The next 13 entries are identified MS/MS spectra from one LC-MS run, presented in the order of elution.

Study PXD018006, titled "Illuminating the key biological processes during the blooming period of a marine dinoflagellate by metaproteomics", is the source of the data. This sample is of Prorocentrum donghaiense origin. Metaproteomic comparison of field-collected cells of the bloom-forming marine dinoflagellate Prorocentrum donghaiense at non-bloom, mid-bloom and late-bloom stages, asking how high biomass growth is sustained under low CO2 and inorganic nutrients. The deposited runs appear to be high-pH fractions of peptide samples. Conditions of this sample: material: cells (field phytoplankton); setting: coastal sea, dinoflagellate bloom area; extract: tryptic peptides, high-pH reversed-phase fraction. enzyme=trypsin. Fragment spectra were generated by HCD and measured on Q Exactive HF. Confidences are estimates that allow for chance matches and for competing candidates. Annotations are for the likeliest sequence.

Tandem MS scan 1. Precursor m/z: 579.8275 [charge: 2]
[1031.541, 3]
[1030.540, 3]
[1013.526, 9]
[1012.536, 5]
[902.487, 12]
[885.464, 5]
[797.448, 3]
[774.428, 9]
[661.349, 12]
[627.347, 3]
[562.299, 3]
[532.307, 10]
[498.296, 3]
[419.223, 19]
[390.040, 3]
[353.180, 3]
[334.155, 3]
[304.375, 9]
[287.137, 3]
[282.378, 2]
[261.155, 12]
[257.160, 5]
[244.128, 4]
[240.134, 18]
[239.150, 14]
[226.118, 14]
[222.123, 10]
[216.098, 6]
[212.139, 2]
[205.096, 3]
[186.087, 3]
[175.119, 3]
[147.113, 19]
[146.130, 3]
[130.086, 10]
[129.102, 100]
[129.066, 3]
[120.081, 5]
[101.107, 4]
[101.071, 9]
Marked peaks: 101.071 = imm. Q, 101.107 = a1, 129.102 = y1-H2O, 130.086 = y1-NH3, 147.113 = y1, 216.098 = internal TN, 239.150 = b2-H2O, 240.134 = b2-NH3, 244.128 = y2-NH3, 257.160 = b2, 261.155 = y2, 419.223 = y4, 498.296 = b4, 532.307 = y5, 627.347 = b5, 661.349 = y6, 774.428 = y7, 797.448 = b7, 885.464 = y8-NH3, 902.487 = y8, 1012.536 = b9, 1013.526 = y9-NH3, 1030.540 = y9, 1031.541 = y9 13C
Sequence: KQQIEIGTNK - firm
Neutral mass: 1157.640 Da

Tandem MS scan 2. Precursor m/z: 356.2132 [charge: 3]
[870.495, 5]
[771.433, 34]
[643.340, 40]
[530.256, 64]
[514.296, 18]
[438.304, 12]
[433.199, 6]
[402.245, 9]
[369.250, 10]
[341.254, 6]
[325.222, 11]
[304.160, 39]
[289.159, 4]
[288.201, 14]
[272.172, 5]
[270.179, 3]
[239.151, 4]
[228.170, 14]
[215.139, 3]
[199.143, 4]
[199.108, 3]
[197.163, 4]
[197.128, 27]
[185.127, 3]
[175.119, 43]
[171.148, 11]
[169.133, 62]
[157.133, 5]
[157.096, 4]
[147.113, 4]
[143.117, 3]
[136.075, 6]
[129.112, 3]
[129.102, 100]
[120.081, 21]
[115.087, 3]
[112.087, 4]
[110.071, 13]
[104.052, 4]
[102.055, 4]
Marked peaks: 102.055 = imm. E, 112.087 = imm. R-NH3, 129.112 = imm. R, 169.133 = a2, 175.119 = y1, 197.128 = b2, 304.160 = y2, 514.296 = y4, 771.433 = y6, 870.495 = y7
Sequence: VPVEKPLER - good
Neutral mass: 1065.618 Da

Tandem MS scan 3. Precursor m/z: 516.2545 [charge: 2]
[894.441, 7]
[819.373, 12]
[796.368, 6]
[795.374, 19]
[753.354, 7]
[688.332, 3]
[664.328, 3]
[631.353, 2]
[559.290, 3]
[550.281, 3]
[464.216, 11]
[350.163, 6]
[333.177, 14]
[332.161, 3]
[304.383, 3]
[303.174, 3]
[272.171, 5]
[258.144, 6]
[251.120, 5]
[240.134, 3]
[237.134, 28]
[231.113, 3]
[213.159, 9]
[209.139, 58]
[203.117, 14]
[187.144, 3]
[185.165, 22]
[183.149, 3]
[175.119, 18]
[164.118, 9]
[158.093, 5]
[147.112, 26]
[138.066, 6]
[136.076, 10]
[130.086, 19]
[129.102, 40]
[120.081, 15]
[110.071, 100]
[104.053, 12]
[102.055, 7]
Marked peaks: 102.055 = imm. E, 104.053 = imm. M, 110.071 = imm. H, 129.102 = y1-H2O, 130.086 = y1-NH3, 147.112 = y1, 209.139 = a2, 231.113 = internal VM, 237.134 = b2, 258.144 = y2-H2O, 332.161 = internal MSI, 333.177 = y3, 464.216 = y4, 550.281 = b5-H2O, 559.290 = y5-H2O, 664.328 = y6, 795.374 = y7, 894.441 = y8
Sequence: HVMSIMGEK - firm
Neutral mass: 1030.494 Da

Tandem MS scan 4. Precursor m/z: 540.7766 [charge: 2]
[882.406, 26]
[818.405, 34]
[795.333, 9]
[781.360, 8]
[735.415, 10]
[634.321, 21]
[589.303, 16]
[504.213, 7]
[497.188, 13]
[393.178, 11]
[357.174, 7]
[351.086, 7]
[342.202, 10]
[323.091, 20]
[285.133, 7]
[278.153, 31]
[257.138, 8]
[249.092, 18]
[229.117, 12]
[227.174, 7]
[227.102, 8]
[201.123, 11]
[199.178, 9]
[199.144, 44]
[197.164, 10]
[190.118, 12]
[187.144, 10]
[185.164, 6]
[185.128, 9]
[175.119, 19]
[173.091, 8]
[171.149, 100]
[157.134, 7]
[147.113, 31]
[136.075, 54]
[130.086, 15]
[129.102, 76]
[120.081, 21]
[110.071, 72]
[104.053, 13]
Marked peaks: 104.053 = imm. M, 129.102 = y1-H2O, 130.086 = y1-NH3, 147.113 = y1, 171.149 = a2, 199.144 = b2, 278.153 = y2, 357.174 = internal LQD, 393.178 = y3, 504.213 = y4-NH3, 634.321 = y5, 781.360 = y6, 818.405 = y7-CH4SO, 882.406 = y7
Sequence: VVTM[Oxidation]LQDMK - firm
Neutral mass: 1079.539 Da

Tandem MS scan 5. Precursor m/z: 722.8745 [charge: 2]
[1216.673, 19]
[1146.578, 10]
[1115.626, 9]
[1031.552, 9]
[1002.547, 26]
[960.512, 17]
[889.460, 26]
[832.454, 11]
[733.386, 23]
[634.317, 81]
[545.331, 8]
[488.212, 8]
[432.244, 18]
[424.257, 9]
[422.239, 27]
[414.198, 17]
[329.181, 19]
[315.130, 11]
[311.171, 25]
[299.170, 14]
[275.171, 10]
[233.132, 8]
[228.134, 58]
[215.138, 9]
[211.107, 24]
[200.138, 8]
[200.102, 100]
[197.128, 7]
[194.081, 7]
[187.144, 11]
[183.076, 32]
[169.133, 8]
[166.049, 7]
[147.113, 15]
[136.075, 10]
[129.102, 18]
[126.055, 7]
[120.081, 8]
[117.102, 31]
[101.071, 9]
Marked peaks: 101.071 = imm. Q, 120.081 = imm. F, 129.102 = y1-H2O, 147.113 = y1, 169.133 = internal VP-CO, 183.076 = b2-NH3, 197.128 = internal VP, 200.102 = b2, 200.138 = y2-H2O, 228.134 = internal QV, 275.171 = y3, 299.170 = b3, 315.130 = internal DAGA, 414.198 = b4, 422.239 = y4, 488.212 = internal PDFGA, 634.317 = y6, 733.386 = y7, 832.454 = y8, 960.512 = y10, 1031.552 = y11, 1146.578 = y12
Sequence: AQVDAGAVVPDFGAK - firm
Neutral mass: 1443.734 Da

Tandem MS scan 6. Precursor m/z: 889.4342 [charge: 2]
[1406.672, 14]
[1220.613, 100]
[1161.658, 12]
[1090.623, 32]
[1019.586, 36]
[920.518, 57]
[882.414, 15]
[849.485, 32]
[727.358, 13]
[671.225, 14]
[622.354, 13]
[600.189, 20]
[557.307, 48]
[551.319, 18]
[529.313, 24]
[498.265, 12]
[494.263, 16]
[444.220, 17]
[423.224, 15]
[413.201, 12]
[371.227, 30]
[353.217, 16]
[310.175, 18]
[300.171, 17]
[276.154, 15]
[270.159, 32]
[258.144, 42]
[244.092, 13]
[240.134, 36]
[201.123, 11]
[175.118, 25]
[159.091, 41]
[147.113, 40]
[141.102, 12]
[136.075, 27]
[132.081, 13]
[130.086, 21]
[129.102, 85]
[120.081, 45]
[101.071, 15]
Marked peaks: 101.071 = a2, 129.102 = y1-H2O, 130.086 = y1-NH3, 136.075 = imm. Y, 147.113 = y1, 244.092 = b3, 310.175 = y2, 551.319 = y5, 600.189 = b7-NH3, 622.354 = y6, 671.225 = b8-NH3, 849.485 = y9, 920.518 = y10, 1019.586 = y11, 1090.623 = y12, 1161.658 = y13
Sequence: GADDSGNAAVAGGLAGALYK - good
Neutral mass: 1776.854 Da

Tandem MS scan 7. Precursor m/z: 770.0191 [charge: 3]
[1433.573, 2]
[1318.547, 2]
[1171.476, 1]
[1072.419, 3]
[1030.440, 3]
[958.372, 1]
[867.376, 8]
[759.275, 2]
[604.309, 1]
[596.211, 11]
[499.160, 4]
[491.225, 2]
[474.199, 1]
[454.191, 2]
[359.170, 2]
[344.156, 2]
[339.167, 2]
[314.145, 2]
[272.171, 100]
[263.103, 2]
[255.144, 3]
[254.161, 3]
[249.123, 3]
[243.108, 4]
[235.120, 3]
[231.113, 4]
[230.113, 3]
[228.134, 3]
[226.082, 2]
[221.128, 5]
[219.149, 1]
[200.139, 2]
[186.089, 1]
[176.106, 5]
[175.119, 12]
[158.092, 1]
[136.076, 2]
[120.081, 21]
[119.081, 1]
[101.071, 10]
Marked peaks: 101.071 = imm. Q, 120.081 = imm. F, 136.076 = imm. Y, 158.092 = y1-NH3, 175.119 = y1, 186.089 = internal NA, 200.139 = internal NL-CO, 221.128 = a2, 228.134 = internal NL, 230.113 = internal TQ, 231.113 = b2-H2O, 235.120 = internal PH, 243.108 = internal QN, 249.123 = b2, 254.161 = y2-H2O, 255.144 = y2-NH3, 263.103 = internal DF, 272.171 = y2, 314.145 = internal NAQ, 344.156 = internal TQN, 359.170 = b3-H2O, 474.199 = b4-NH3, 491.225 = b4, 499.160 = internal HMDD, 596.211 = internal PHMDD, 604.309 = b5, 867.376 = y7, 1030.440 = y8
Sequence: FTQNLDFVNAQYPHMDDPR - good
Neutral mass: 2307.035 Da

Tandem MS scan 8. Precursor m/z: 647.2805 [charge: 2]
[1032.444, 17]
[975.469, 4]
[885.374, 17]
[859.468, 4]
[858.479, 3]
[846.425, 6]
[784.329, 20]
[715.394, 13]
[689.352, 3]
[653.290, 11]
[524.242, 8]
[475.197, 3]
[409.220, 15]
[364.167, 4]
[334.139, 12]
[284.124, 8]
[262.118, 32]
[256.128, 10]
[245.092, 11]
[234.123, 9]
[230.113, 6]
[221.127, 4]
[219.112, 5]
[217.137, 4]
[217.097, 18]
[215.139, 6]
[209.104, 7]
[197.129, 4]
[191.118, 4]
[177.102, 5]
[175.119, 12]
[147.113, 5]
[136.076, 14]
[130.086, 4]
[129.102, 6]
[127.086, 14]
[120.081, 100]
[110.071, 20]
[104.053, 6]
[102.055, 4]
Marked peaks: 102.055 = imm. E, 104.053 = imm. M, 120.081 = imm. F, 136.076 = imm. Y, 175.119 = y1, 234.123 = a2, 245.092 = b2-NH3, 262.118 = b2, 409.220 = y3, 524.242 = y4, 653.290 = y5, 784.329 = y6, 885.374 = y7, 1032.444 = y8
Sequence: FNFTMEDAYR - firm
Neutral mass: 1292.546 Da

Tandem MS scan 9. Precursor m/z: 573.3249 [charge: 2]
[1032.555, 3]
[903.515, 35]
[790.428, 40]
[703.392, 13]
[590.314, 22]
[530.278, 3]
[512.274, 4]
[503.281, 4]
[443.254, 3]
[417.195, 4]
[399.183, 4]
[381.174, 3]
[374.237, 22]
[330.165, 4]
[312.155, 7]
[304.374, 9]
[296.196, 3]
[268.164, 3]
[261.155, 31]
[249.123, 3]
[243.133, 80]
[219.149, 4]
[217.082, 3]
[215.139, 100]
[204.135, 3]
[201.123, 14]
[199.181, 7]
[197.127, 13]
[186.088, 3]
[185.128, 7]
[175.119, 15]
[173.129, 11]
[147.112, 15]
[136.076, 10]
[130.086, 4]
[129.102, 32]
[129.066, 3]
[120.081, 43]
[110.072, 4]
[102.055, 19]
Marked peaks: 102.055 = imm. E, 129.102 = y1-H2O, 130.086 = y1-NH3, 147.112 = y1, 173.129 = internal IS-CO, 201.123 = internal IS, 204.135 = y2, 215.139 = a2, 217.082 = internal SE, 243.133 = b2, 261.155 = y3, 312.155 = internal EIS-H2O, 330.165 = internal EIS, 374.237 = y4, 417.195 = internal SLSE, 503.281 = y5, 590.314 = y6, 703.392 = y7, 790.428 = y8, 903.515 = y9, 1032.555 = y10
Sequence: LEISLSEIGGK - firm
Neutral mass: 1144.635 Da

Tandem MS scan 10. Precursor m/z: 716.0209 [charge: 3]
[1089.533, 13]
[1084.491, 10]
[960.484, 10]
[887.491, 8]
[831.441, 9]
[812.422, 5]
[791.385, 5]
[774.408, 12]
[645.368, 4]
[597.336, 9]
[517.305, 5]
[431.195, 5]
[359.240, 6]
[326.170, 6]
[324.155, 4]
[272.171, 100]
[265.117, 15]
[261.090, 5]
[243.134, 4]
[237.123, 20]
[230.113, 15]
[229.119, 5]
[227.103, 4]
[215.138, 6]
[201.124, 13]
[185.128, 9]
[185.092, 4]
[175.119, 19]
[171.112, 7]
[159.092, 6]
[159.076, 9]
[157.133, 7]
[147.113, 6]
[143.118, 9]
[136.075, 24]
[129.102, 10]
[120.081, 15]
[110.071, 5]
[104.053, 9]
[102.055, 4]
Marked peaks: 102.055 = imm. E, 136.075 = imm. Y, 143.118 = internal IG-CO, 171.112 = internal IG, 175.119 = y1, 201.124 = internal LD-CO, 215.138 = internal EL-CO, 227.103 = internal PE, 229.119 = internal LD, 237.123 = a2, 243.134 = internal EL, 265.117 = b2, 272.171 = y2, 324.155 = internal PPE, 326.170 = internal PLD, 597.336 = y5, 791.385 = b8, 812.422 = y7
Sequence: TYIGGGELPPEGYTNPLDPR - good
Neutral mass: 2145.041 Da

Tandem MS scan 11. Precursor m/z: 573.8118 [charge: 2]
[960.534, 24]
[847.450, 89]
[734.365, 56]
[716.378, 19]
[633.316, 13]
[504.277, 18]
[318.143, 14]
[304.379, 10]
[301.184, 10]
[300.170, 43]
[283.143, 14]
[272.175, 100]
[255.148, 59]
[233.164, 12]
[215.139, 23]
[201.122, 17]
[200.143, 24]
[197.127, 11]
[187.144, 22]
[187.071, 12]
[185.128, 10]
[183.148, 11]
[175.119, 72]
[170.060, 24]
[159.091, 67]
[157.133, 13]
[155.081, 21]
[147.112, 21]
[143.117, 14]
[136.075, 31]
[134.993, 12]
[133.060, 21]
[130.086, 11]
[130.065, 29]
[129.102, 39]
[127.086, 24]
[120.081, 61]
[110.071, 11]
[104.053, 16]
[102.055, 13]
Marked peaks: 102.055 = imm. E, 159.091 = imm. W, 175.119 = y1, 187.144 = internal IT-CO, 197.127 = internal IT-H2O, 215.139 = internal IT, 272.175 = a2, 300.170 = b2, 504.277 = y4, 633.316 = y5, 734.365 = y6, 847.450 = y7, 960.534 = y8
Sequence: WLITEITDR - firm
Neutral mass: 1145.609 Da

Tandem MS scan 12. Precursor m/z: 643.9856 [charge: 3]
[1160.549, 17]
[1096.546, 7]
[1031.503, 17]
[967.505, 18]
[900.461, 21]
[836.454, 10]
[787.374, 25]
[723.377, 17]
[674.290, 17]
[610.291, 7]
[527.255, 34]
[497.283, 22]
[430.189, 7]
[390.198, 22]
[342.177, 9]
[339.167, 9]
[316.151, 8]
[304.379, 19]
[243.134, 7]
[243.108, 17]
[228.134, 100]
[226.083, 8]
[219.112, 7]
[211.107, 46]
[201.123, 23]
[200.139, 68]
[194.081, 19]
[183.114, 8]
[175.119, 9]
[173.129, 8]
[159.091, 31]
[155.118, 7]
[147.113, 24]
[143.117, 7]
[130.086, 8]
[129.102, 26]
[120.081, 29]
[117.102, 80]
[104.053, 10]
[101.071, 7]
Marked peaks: 101.071 = imm. Q, 104.053 = imm. M, 129.102 = y1-H2O, 130.086 = y1-NH3, 147.113 = y1, 173.129 = internal LS-CO, 183.114 = internal LS-H2O, 200.139 = a2, 201.123 = internal LS, 211.107 = b2-NH3, 228.134 = b2, 243.108 = internal QN, 243.134 = internal LE, 316.151 = internal LSD, 342.177 = b3, 390.198 = y3, 430.189 = internal NLSD, 527.255 = y4, 610.291 = y5-CH4SO, 674.290 = y5, 723.377 = y6-CH4SO, 787.374 = y6, 900.461 = y7, 967.505 = y8-CH4SO, 1031.503 = y8, 1096.546 = y9-CH4SO, 1160.549 = y9
Sequence: VQNLSDLEMLLM[Oxidation]HNEK - firm
Neutral mass: 1928.935 Da

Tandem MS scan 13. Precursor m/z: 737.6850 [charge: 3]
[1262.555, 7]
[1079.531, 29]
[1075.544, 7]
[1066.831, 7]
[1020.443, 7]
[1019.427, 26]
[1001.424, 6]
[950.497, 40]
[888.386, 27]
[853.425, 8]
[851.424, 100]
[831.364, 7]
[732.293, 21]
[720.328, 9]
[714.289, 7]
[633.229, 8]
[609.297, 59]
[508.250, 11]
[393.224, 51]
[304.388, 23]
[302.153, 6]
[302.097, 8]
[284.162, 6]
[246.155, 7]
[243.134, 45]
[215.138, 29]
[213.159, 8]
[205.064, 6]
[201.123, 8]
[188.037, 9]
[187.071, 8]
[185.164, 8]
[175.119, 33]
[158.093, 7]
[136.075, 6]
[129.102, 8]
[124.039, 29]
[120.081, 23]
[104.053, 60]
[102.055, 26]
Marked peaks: 102.055 = imm. E, 104.053 = imm. M, 120.081 = imm. F, 158.093 = y1-NH3, 175.119 = y1, 185.164 = internal VI-CO, 187.071 = internal GE, 205.064 = b2, 213.159 = internal VI, 215.138 = internal LE-CO, 243.134 = internal LE, 246.155 = y2, 302.153 = internal GML, 393.224 = y3, 508.250 = y4, 609.297 = y5, 633.229 = b8, 714.289 = b9-H2O, 720.328 = y6-H2O, 732.293 = b9, 831.364 = b10, 851.424 = y7, 888.386 = b11, 950.497 = y8, 1001.424 = b12-H2O, 1019.427 = b12, 1079.531 = y9
Sequence: GM[Oxidation]GGEAGGVVGMLEVIETDFAR - firm
Neutral mass: 2210.033 Da